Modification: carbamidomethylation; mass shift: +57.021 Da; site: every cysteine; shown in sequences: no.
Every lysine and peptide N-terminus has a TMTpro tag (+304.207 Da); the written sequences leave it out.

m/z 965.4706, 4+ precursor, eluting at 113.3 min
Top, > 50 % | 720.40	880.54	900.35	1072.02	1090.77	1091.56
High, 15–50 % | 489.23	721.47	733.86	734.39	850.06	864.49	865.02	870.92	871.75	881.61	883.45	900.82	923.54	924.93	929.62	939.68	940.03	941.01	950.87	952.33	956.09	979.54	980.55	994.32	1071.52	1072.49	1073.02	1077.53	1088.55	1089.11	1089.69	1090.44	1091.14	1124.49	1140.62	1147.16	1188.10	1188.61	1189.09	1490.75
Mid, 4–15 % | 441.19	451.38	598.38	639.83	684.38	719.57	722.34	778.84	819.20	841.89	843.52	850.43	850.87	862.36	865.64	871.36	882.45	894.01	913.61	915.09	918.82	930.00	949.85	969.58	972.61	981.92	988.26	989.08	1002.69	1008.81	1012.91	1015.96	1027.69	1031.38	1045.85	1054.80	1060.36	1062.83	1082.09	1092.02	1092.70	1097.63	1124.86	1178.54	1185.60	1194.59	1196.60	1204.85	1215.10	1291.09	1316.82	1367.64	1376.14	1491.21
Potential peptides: {"NYDGDVQSDSVAQGYGSLGMMTSVLVCPDGK": "90%"}
Modifications: only the fixed ones
Calculated mass: 3857.8407 Da
Precursor error: +3.3 ppm
Cleavages seen: 9 of 30
Stretches of unproven order: N1-V11, A12-Q13, Y15-L18, G19-T22, S23-L25, P28-G30
Assigned peaks:
ion	m/z
y1	451.38
y4	720.40
y4 13C	721.47
y13(2+)	850.06
y5	880.54
y5 13C	881.61
y6	979.54
y17(2+)	1060.36
b18-H2O(2+)	1072.02
y18(2+)	1088.55
y20(2+)	1188.10
b22(2+)	1291.09
b10-H2O	1367.64

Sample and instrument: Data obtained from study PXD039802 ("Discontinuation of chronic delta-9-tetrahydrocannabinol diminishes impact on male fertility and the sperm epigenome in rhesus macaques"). The sample was obtained from Macaca mulatta. Seminal fluid proteins digested on S-Trap micro with trypsin, labelled with TMTpro 18-plex in two plexes with pooled references; 2D reversed-phase fractionation (20 fractions), 140-min LC, Orbitrap Fusion SPS-MS3. Digestion enzyme: trypsin. Instrument of acquisition: Orbitrap Fusion. Fragment m/z values are accurate only to about 0.5.